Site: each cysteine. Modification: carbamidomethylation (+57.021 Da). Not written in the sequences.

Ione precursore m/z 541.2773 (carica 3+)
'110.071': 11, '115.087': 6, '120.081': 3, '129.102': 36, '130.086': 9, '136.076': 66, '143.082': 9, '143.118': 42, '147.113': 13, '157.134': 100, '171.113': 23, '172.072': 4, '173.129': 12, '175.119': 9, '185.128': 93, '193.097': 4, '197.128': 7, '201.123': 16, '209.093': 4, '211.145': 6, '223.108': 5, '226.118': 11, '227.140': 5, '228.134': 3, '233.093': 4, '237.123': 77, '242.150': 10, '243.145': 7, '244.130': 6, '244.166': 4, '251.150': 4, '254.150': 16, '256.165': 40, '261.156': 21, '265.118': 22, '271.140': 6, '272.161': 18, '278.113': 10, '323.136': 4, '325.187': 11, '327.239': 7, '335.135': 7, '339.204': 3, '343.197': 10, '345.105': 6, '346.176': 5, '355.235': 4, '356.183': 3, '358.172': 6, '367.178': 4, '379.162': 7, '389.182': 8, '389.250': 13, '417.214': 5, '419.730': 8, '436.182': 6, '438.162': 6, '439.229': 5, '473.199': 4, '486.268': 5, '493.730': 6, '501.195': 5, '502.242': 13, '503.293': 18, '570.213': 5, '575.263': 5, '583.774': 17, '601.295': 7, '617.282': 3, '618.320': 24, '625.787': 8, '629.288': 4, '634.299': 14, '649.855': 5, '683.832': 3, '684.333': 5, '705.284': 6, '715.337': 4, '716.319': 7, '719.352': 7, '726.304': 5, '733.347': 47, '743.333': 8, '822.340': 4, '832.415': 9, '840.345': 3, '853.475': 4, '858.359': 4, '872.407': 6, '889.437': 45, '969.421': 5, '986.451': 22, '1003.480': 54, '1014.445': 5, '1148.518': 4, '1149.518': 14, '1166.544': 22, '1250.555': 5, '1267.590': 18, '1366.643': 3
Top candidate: LAAVTYNGVDN(deam)NKNK
Confidence: 95%
Also possible: nothing close
Chemical formula: C69H112N20O25
Calculated monoisotopic mass: 1620.8107 Da
Mass error: -0.4 ppm
Measured neutral mass: 1620.810 Da
Peak labels:
147.113	y(1)
261.156	y(2)
389.250	y(3)
503.293	y(4)
618.320	y(5)
733.347	y(6)
367.178	y(6)^2
832.415	y(7)
889.437	y(8)
1003.480	y(9)
502.242	y(9)^2
1166.544	y(10)
583.774	y(10)^2
1267.590	y(11)
634.299	y(11)^2
683.832	y(12)^2
719.352	y(13)^2
185.128	b(2)
256.165	b(3)
355.235	b(4)
129.102	y(1)-H2O
130.086	y(1)-NH3
243.145	y(2)-H2O
244.130	y(2)-NH3
486.268	y(4)-NH3
601.295	y(5)-NH3
715.337	y(6)-H2O
716.319	y(6)-NH3
358.172	y(6)-H2O^2
872.407	y(8)-NH3
986.451	y(9)-NH3
493.730	y(9)-NH3^2
1149.518	y(10)-NH3
575.263	y(10)-NH3^2
1250.555	y(11)-NH3
625.787	y(11)-NH3^2
157.134	a(2)
327.239	a(4)
115.087	AA-CO internal
143.082	AA internal
143.118	AV-CO internal
171.113	AV internal
172.072	NG internal
173.129	VT-CO internal
201.123	VT internal
237.123	TY-CO internal
242.150	AAV internal
254.150	AVT-H2O internal
265.118	TY internal
271.140	NGV internal
272.161	AVT internal
278.113	YN internal
335.135	YNG internal
343.197	AAVT internal
345.105	DN(deam)N internal
379.162	TYN internal
436.182	TYNG internal
473.199	DN(deam)NK internal
136.076	imm Y
684.333	y(12)^2 13C

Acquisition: Source organism: Homo sapiens. Experimental condition: clinical group: histologically normal; time: adult; material: testis; extract: basic reversed-phase peptide fractionation; method: basic reversed-phase fractionation, LTQ Orbitrap Elite; fraction: 04. Enzyme: trypsin. Acquired with HCD fragmentation.